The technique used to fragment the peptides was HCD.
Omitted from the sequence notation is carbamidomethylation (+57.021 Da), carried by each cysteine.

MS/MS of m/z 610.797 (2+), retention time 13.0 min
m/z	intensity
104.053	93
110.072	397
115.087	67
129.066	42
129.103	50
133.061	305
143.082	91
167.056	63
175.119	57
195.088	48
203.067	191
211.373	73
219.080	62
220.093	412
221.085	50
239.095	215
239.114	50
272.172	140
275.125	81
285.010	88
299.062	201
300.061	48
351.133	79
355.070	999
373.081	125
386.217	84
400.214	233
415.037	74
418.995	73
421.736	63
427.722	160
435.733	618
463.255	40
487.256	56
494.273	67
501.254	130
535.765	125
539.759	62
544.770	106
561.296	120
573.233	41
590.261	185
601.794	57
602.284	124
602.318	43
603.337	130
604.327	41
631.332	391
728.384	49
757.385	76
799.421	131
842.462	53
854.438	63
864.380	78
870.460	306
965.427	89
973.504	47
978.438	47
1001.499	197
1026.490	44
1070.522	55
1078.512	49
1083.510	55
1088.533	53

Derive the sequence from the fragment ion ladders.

Precursor: m/z 610.797; charge: 2+; neutral mass: 1219.579 Da.

From the C-terminus, the y series, with water plus one proton (19.018) as its origin:
y1 133.061: +114.043 = N
y2 220.093: +87.032 = S
y3 351.133: +131.040 = M
y? 590.261: +239.128 = a gap, left open
y? 864.380: +274.119 = a gap consistent with H + H
y? 965.427: +101.047 = T
y? 1078.512: +113.085 = L/I
How far from the last y ion to MH+? 142.07 = a gap consistent with A + A

b series (read from the N-terminus; start 1.007, a proton):
b2 143.082: +142.075 = a gap consistent with A + A
b? 494.273: +351.191 = a gap, left open
b? 631.332: +137.059 = H
b? 728.384: +97.052 = P
b? 799.421: +71.037 = A
b? 870.460: +71.039 = A
b? 1001.499: +131.039 = M
b? 1088.533: +87.034 = S
Going from the last b ion to the whole peptide (MH+ minus water): 114.04 = N

b 494.273 plus y 864.380 differs from the neutral mass plus two protons by 137.06 = H

That gives {142.075}LTHHPAAMSN; these steps do not settle the rest. L = Leu or Ile.

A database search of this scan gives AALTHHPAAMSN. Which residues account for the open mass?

- AA: calculated 142.074, observed 142.075
The whole peptide comes to 1219.577 Da, against 1219.579 measured.

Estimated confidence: 99%
Peak labels: b_9++ at 435.733; y_2 at 220.093; imm(H) at 110.072; b_6 at 631.332; b_9 at 870.460; y_1 at 133.061; b_8++ at 400.214; b_10 at 1001.499; y_2-NH3 at 203.067; y_6 at 590.261; b_8 at 799.421; a_6 at 603.337; b_10++ at 501.254; b_11-H2O++ at 535.765; precursor-NH3++ at 602.284; b_11++ at 544.770; imm(M) at 104.053; b_2 at 143.082; y_9 at 965.427; HH internal at 275.125; y_3 at 351.133; y_8 at 864.380; b_5 at 494.273; a_2 at 115.087; y_10++ at 539.759; MS internal at 219.080; precursor-H2O++ at 601.794; b_11-H2O at 1070.522; a_9 at 842.462; b_11 at 1088.533; TH internal at 239.114; b_7 at 728.384; y_10 at 1078.512; a_10 at 973.504; y_6-NH3 at 573.233